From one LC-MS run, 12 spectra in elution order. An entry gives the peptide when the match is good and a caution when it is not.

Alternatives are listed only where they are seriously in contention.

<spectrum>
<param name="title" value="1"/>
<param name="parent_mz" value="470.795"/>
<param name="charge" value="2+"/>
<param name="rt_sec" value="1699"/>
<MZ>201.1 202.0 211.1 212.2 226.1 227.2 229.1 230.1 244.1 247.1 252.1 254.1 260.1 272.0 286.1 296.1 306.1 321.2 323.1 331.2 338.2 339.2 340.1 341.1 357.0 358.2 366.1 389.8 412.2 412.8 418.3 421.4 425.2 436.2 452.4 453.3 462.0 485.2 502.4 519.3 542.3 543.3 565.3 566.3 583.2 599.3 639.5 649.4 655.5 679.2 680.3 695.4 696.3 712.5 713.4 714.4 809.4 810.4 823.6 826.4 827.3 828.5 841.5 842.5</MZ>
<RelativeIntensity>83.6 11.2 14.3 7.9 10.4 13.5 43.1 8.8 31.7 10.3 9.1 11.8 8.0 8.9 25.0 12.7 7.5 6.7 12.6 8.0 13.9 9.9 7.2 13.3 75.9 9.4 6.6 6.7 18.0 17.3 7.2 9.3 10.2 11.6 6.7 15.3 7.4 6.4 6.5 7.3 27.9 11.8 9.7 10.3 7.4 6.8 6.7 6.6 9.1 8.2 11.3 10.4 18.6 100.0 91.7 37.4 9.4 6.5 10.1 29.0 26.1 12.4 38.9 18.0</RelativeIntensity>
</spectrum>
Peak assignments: a2 = 201.1, b2-H2O = 211.1, b2 = 229.1, y2 = 260.1, b3 = 286.1, y7++ = 357.0, y8++ = 421.4, y5 = 542.3, y5 isotope = 543.3, b6-H2O = 566.3, y6 = 655.5, y7-NH3 = 695.4, y7 = 712.5, y8 = 841.5, y8 isotope = 842.5
Call: VEGLGKPLK (prob. 90%)

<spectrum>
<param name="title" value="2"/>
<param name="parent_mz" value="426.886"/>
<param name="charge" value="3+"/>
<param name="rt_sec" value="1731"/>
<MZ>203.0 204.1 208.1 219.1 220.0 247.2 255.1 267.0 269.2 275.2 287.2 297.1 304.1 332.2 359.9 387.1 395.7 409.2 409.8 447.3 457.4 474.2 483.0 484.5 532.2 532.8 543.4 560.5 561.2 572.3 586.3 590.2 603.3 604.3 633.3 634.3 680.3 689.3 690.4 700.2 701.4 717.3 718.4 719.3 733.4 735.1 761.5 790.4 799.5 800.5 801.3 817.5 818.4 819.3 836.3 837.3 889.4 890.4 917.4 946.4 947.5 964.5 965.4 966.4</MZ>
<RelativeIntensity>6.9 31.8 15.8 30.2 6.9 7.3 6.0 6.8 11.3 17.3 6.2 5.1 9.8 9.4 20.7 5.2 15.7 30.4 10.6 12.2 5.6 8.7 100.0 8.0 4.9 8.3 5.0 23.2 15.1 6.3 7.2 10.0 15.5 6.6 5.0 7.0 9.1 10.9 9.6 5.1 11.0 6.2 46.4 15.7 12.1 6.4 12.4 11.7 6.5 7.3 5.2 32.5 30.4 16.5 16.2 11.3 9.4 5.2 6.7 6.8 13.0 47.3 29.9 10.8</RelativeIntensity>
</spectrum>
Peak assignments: y2 = 204.1, y3 = 275.2, a4 = 287.2, b4-H2O = 297.1, y4 = 332.2, y7++ = 359.9, y8++ = 409.2, y5 = 447.3, y9++ = 483.0, y10++ = 532.8, b6-H2O = 543.4, b6 or y11++ = 561.2, y6-NH3 = 586.3, y6 = 603.3, y6 isotope = 604.3, y7 = 718.4, y7 isotope = 719.3, y8-H2O = 799.5, y8 = 817.5, y9-H2O = 946.4, b9 = 947.5, y9 = 964.5, y9 isotope = 965.4
Call: GTGVFVDRDGAGK (prob. 99%)
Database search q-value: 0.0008
Specificity: one end was not made by the enzyme

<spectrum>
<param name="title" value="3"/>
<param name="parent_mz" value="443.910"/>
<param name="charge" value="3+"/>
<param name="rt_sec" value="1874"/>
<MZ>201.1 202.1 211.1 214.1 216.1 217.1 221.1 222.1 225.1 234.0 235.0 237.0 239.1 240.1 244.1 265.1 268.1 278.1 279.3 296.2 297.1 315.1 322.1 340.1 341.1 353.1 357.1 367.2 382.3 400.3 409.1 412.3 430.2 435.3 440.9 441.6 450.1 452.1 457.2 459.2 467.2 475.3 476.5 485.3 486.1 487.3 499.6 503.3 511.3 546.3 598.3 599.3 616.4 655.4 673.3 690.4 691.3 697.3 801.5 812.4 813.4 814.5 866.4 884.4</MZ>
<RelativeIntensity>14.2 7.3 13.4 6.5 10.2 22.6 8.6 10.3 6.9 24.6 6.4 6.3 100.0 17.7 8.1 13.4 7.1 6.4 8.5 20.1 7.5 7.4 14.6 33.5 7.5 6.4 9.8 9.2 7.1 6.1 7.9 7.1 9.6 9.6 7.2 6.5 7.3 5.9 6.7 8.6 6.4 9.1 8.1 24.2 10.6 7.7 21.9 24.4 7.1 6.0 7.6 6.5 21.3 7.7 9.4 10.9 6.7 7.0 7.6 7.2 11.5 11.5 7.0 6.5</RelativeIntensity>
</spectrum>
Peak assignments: a2 = 211.1, y2-H2O = 216.1, y2-NH3 = 217.1, b2-H2O = 221.1, y2 = 234.0, b2 = 239.1, b3-H2O = 322.1, b3 = 340.1, b4-H2O = 485.3, b9++ = 499.6, b4 = 503.3, y5-H2O = 511.3, y10++ = 546.3, b5-H2O = 598.3, b5 = 616.4, b6 = 673.3, b7 = 801.5
Call: THTYIGKPVVTN (prob. 99%)
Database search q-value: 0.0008
Specificity: one end was not made by the enzyme

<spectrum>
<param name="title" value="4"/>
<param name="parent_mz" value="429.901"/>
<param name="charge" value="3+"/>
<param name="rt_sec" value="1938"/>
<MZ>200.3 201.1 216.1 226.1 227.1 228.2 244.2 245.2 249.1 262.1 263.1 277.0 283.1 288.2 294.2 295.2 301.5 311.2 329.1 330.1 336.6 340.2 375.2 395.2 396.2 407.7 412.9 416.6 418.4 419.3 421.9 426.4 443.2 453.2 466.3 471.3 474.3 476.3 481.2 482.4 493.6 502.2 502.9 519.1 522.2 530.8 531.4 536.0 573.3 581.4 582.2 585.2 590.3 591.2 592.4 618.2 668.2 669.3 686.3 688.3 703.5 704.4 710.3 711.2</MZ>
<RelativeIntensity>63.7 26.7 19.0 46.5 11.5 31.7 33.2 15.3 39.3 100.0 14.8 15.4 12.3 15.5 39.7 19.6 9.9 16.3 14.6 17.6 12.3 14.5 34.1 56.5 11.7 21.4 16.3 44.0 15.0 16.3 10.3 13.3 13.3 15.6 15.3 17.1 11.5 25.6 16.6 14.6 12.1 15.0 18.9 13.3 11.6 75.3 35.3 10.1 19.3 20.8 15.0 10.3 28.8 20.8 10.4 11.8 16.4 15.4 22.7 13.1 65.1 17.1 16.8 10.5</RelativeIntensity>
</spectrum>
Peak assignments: b2 = 228.2, y2 = 262.1, y3 = 375.2, y7++ = 416.6, y4 = 476.3, y10++ = 530.8, y5-NH3 = 573.3, y5 = 590.3, y6 = 703.5, y6 isotope = 704.4
Call: NLGGDKLNTIDK (prob. 99%)
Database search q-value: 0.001
Specificity: one end was not made by the enzyme

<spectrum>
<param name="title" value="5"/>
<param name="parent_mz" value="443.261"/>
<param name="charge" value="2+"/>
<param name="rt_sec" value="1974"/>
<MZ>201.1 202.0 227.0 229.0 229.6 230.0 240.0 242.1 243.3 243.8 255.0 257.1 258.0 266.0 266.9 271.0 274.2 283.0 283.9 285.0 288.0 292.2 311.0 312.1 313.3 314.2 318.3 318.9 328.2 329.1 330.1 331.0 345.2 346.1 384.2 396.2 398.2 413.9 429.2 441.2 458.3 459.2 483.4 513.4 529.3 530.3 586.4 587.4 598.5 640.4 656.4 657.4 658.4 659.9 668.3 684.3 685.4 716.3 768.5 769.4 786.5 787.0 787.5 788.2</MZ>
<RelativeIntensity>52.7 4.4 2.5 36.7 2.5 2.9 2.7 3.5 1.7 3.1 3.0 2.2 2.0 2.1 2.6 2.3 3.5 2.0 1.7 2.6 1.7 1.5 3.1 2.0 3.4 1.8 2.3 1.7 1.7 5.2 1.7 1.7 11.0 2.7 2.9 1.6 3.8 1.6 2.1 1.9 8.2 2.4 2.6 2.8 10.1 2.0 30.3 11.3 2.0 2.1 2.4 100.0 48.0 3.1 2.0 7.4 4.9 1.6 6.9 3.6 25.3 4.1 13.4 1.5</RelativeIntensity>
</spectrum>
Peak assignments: a2 = 201.1, b2 = 229.0, y4++ = 229.6, y2-NH3 = 257.1, y2 = 274.2, y3 = 345.2, y4 = 458.3, y4 isotope = 459.2, y5 = 529.3, y5 isotope = 530.3, y6 = 586.4, y6 isotope = 587.4, y7-NH3 = 640.4, y7 = 657.4, y7 isotope = 658.4, y8 = 786.5
Call: VEAGAIAVR (prob. 99%)
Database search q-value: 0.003
Specificity: one end was not made by the enzyme

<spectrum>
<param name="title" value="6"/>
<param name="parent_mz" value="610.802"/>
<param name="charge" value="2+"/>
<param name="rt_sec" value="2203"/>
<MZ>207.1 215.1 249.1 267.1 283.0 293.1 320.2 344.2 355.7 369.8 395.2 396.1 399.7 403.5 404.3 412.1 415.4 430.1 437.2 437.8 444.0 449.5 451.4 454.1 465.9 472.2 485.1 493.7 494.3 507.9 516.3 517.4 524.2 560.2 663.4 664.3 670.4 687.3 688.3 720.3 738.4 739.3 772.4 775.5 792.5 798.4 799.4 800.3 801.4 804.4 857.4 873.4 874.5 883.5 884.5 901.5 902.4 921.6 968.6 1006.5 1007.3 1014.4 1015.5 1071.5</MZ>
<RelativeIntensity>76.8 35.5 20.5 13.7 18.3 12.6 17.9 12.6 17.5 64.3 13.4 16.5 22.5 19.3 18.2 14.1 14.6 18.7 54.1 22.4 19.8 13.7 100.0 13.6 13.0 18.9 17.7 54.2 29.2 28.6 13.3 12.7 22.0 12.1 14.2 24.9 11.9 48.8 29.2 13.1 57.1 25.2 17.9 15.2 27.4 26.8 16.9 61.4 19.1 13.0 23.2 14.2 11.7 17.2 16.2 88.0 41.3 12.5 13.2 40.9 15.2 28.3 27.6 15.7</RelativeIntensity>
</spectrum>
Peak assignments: y2 = 207.1, b2 = 215.1, y3 = 320.2, b6++ = 369.8, b7++ = 451.4, b4 = 472.2, y9++ = 560.2, b6-H2O = 720.3, b6 = 738.4, b6 isotope = 739.3, b7-H2O = 883.5, b7 = 901.5, b7 isotope = 902.4, y8 = 1006.5, y8 isotope = 1007.3, b8 = 1014.4, b9 = 1071.5
Call: TLKEHEYIGM (prob. 99%)
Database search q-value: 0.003
Organism: Arabidopsis thaliana
Specificity: one end was not made by the enzyme

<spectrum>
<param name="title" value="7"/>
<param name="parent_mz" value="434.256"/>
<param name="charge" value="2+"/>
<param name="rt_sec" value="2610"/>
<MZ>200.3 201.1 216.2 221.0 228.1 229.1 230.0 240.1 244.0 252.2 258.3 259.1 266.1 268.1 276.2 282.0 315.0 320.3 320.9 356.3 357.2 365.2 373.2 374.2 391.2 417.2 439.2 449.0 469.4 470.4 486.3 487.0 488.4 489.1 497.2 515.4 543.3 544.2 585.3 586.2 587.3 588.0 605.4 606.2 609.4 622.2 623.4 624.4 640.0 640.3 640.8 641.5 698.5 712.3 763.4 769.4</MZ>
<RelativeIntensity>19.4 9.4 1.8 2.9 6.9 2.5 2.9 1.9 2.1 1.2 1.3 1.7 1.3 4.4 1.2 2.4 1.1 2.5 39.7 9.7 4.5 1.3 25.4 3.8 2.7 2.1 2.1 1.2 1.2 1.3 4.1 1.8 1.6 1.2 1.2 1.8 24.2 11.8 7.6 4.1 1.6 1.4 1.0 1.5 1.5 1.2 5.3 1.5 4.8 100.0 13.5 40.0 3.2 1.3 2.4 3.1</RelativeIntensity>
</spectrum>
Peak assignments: a2 = 200.3, b2 = 228.1, y6++ = 320.9, y3-NH3 = 356.3, y3 = 373.2, y3 isotope = 374.2, y4 = 486.3, y5 = 543.3, y5 isotope = 544.2, y6-NH3 = 623.4, y6-NH3 isotope = 624.4, y6 = 640.3
Call: NLPGLPTR (prob. 99%)
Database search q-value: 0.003
Specificity: one end was not made by the enzyme

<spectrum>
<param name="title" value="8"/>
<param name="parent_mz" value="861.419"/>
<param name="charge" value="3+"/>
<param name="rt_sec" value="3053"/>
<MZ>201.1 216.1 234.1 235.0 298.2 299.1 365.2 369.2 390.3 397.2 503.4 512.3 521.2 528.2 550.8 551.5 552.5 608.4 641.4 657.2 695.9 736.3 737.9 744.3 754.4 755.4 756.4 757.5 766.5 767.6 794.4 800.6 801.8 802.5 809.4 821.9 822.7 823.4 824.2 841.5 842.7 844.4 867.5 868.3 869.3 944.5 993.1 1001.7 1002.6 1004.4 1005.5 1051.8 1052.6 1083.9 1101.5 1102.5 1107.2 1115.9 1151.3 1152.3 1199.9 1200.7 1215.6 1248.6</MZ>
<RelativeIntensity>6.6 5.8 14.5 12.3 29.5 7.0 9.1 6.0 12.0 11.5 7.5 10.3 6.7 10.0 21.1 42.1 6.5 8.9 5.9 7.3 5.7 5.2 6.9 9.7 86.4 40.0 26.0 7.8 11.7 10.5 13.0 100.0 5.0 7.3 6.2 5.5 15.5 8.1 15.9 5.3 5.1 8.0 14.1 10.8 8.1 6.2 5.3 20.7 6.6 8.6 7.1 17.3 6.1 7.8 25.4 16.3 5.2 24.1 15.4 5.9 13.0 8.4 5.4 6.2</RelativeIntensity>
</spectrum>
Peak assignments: y2-H2O = 216.1, y2 = 234.1, y3 = 365.2, y4 = 528.2, y9++ = 551.5, y10++ = 608.4, y5 = 657.2, y6-H2O = 736.3, y19+++ = 744.3, y6 = 754.4, y6 isotope = 755.4, y14++ = 821.9, y7 = 867.5, y17++ = 1001.7, y8 = 1004.4, y9 = 1101.5, y9 isotope = 1102.5, y19++ = 1115.9, y20++ = 1151.3, y21++ = 1199.9, y10 = 1215.6
Call: LAPAEVDEDGKEINPHIPEYMSK (prob. 99%)
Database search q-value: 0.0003
Specificity: one end was not made by the enzyme

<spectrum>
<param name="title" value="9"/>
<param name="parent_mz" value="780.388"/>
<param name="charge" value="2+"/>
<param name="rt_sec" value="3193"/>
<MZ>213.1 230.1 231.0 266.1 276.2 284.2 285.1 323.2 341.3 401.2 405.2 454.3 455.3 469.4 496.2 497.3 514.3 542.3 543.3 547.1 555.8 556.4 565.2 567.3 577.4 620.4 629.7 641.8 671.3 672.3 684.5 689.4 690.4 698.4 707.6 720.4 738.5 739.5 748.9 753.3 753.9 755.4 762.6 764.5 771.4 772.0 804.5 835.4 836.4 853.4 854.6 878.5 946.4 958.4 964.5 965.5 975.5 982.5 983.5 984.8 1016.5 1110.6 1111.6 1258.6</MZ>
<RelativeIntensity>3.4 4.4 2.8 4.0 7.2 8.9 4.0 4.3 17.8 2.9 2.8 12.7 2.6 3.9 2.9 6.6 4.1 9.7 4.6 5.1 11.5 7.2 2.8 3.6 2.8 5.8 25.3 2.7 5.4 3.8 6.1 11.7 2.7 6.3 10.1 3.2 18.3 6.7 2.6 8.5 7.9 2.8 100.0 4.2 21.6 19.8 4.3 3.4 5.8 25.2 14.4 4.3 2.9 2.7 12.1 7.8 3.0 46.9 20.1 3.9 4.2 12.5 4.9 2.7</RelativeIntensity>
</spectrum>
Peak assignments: b3-NH3 = 284.2, y9++ = 556.4, y5-NH3 = 567.3, b5 = 577.4, y10++ = 629.7, b8-NH3 = 958.4, y8-H2O = 964.5, b8 = 975.5, y8 = 982.5, y8 isotope = 983.5, y10 = 1258.6
Call: DGKFEIREHGTNR at M+1 (prob. 35%) or other (prob. 65%)

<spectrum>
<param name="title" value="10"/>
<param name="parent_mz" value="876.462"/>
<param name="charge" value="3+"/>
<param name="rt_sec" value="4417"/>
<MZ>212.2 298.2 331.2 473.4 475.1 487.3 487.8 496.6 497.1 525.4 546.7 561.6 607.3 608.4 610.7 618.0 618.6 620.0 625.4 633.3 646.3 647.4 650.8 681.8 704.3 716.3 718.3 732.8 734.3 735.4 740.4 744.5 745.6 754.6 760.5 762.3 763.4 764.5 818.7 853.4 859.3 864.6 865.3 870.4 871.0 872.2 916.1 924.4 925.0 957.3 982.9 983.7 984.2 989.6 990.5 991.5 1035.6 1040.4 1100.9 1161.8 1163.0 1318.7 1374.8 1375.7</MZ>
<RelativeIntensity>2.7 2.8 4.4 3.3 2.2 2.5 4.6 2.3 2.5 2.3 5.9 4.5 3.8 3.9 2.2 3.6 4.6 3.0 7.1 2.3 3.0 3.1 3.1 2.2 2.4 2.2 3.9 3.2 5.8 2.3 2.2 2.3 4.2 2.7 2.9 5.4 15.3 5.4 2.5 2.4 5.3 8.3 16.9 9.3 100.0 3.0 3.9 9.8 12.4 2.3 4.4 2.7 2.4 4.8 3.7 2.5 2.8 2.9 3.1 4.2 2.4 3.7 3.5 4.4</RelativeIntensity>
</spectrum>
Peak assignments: b6-NH3 = 647.4, b7 = 763.4, b7 isotope = 764.5, y8 = 865.3, p-H2O+++ = 870.4, b18++ = 925.0, y10 = 1035.6, b12-H2O = 1318.7
Call: AYTSQIVVMVMLALAIGSDTISSQK at M+1 (prob. 50%) or other (prob. 50%)

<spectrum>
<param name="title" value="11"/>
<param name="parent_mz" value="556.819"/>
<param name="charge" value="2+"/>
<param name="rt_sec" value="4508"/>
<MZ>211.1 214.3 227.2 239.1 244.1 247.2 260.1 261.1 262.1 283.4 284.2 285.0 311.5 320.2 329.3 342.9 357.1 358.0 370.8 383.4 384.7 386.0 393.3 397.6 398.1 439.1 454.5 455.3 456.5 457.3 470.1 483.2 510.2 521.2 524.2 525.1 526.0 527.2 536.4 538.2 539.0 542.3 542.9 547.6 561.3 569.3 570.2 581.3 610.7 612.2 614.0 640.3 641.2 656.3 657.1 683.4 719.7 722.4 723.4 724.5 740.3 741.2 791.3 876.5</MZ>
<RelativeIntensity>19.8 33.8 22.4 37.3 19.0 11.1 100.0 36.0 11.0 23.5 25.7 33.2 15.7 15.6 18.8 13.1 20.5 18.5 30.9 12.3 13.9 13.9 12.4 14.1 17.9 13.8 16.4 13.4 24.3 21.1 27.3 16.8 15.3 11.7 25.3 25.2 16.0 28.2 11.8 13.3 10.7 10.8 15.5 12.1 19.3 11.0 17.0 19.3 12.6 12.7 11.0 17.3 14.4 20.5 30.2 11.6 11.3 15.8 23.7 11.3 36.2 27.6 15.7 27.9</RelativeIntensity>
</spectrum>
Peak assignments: b2 = 214.3, y2 = 260.1, b3 = 285.0, b5-H2O = 439.1, b6 = 570.2, y6 = 656.3, b7 = 683.4, b8-NH3 = 723.4, b8-NH3 isotope = 724.5, b8 = 740.3
Call: NVAGDIIGIIQ (prob. 98%)
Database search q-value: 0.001
Specificity: one end was not made by the enzyme

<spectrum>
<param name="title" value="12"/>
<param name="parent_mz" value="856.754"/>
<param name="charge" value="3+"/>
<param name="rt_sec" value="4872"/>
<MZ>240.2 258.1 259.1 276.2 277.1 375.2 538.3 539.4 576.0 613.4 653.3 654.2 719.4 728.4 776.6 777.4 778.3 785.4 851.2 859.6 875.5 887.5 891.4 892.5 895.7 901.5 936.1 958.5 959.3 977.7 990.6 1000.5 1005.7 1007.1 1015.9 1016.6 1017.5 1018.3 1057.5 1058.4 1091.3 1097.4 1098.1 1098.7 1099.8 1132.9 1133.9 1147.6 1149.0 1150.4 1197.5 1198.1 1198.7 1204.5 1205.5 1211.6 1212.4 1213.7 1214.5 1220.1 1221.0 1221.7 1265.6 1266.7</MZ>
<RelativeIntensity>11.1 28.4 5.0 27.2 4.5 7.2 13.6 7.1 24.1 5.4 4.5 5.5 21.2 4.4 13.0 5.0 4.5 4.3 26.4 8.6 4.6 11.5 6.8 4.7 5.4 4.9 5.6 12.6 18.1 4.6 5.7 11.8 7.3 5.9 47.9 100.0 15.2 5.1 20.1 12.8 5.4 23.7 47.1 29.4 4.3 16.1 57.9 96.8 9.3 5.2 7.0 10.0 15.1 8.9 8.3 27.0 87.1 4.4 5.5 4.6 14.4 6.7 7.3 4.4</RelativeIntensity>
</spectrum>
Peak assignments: y6++ = 375.2, b11++ = 653.3, y15++ = 895.7, y8 = 1005.7, y9 = 1133.9, y20-NH3++ or y20-H2O++ = 1211.6, y20++ = 1220.1
Call: KIEYLMSMHTAEQQQSPSFRR at M+1 (prob. 50%) or other (prob. 50%)

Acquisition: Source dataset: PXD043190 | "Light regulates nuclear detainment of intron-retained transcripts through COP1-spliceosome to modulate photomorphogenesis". The sample was taken from Arabidopsis thaliana. Conditions of this sample: genotype: DCS5 overexpression (YFP tag); treatment: immunoprecipitation bait DCS5 (YFP tag). Protease: trypsin. Acquisition: HCD on Orbitrap Fusion. MS2 resolution: low (0.5 m/z tolerance).